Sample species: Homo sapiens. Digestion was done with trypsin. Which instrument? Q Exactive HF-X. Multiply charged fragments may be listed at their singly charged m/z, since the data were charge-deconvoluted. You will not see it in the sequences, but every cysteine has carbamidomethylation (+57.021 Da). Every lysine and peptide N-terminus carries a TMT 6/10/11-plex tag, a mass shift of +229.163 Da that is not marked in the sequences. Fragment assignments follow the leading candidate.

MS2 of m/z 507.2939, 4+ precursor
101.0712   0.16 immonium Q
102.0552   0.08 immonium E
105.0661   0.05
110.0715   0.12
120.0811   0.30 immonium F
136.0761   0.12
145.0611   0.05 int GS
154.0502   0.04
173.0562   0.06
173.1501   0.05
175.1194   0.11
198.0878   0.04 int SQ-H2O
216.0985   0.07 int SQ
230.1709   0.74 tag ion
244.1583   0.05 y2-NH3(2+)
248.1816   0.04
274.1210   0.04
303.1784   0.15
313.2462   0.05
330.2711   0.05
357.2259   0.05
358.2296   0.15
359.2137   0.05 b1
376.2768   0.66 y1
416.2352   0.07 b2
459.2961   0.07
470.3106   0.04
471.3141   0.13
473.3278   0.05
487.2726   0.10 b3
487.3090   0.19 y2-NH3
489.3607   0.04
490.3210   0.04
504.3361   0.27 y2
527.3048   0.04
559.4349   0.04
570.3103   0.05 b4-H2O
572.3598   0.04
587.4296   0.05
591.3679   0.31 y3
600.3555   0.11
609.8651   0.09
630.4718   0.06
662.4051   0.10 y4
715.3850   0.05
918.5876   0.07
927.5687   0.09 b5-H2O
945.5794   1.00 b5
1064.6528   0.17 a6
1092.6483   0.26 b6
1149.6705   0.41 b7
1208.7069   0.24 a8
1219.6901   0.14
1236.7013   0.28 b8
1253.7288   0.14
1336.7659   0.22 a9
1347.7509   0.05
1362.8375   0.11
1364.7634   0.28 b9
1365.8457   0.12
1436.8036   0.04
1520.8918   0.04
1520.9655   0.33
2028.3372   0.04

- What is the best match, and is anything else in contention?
  EGATKFGSQASQK
Conf.: 99%

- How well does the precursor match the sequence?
  Against the calculated m/z of 507.2939, the error is +0.1 ppm.

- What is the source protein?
  ADP-ribosylation factor GTPase-activating protein 1 (ARFGAP1, Q8N6T3), residues 227 to 239.